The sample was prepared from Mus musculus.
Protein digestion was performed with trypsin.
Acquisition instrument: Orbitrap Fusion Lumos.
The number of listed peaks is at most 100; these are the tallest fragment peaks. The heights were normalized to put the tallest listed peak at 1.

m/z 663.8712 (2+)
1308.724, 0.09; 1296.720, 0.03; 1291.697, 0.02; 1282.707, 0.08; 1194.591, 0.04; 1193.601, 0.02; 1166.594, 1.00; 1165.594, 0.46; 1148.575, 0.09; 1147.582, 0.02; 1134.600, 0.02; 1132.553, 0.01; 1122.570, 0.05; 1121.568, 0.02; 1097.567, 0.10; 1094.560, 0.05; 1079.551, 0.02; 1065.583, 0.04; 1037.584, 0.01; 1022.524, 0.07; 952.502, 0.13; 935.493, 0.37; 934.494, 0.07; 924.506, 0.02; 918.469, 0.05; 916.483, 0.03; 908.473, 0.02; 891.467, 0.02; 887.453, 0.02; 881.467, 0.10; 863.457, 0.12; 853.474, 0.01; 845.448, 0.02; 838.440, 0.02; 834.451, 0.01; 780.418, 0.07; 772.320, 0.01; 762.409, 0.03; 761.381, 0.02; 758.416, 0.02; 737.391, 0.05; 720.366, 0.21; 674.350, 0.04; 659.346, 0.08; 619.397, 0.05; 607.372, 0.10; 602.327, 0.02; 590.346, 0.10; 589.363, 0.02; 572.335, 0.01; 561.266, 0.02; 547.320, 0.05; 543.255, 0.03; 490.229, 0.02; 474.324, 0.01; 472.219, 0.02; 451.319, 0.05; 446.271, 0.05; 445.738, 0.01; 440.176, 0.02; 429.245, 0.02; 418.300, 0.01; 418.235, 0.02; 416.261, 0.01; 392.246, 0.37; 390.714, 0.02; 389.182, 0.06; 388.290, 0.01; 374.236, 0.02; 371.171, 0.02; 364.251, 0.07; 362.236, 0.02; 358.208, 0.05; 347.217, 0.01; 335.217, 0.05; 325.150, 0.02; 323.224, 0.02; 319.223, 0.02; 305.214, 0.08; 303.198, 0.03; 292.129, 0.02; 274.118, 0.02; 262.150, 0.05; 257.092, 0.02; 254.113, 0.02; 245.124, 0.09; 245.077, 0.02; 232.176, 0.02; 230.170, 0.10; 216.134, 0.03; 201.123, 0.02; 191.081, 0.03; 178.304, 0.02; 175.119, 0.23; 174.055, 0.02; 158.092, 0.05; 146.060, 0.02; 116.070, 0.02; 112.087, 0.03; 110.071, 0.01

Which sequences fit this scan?
[TMTpro]-SPTW[Trp->Kynurenin]TALSR
How sure: 90%

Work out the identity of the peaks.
{"112.087": "R-NH3 immonium", "158.092": "y1-NH3+", "175.119": "y1+", "245.124": "y2-NH3+", "262.150": "y2+", "305.214": "intact tag", "358.208": "y3-NH3+", "364.251": "a1+", "371.171": "int PTW[Trp->Kynurenin]-H2O", "389.182": "int PTW[Trp->Kynurenin]", "392.246": "b1+", "429.245": "y4-NH3+", "446.271": "y4+", "490.229": "int PTW[Trp->Kynurenin]T", "547.320": "y5+", "561.266": "int PTW[Trp->Kynurenin]TA", "572.335": "b3-H2O+", "590.346": "b3+", "674.350": "int PTW[Trp->Kynurenin]TAL", "720.366": "y6-NH3+", "737.391": "y6+", "762.409": "b4-H2O+", "780.418": "b4+", "838.440": "y7+", "853.474": "a5+", "863.457": "b5-H2O+", "881.467": "b5+", "918.469": "y8-NH3+", "924.506": "a6+", "934.494": "b6-H2O+", "935.493": "y8+", "952.502": "b6+", "1065.583": "b7+", "1134.600": "b8-H2O+"}

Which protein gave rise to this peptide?
Sodium/potassium-transporting ATPase subunit alpha-2 (Atp1a2, Q6PIE5), residues 413 to 421.

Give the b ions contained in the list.
b1, b3, b4, b5, b6 and b7.

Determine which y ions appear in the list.
y1, y2, y4, y5, y6, y7 and y8.

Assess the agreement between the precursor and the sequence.
Computed m/z 663.8705, giving +1.1 ppm error.